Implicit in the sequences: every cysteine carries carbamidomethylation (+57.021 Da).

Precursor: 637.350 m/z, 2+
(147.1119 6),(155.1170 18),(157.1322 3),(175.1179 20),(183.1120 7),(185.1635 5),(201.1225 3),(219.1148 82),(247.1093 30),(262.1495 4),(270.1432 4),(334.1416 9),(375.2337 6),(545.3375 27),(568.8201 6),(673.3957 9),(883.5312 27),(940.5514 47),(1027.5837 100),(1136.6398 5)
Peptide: M(ox)VSGPLQGLLSR
How sure: 0.99
Elemental formula: C54H96N16O17S
Theoretical neutral mass: 1272.6860 Da
Share of listed intensity explained: 89%
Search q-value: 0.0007
Measured neutral mass: 1272.685 Da
Order taken from the database: M1-V2, P5-L6, G8-L9
What each peak is: 175.1179 y1+ | 183.1120 b2-CH4SO+ | 201.1225 int. LS | 219.1148 a2+ | 247.1093 b2+ | 262.1495 y2+ | 270.1432 b3-CH4SO+ | 334.1416 b3+ | 375.2337 y3+ | 545.3375 y5+ | 673.3957 y6+ | 883.5312 y8+ | 940.5514 y9+ | 1027.5837 y10+

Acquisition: The proteins had been digested by trypsin. Measured on Q Exactive.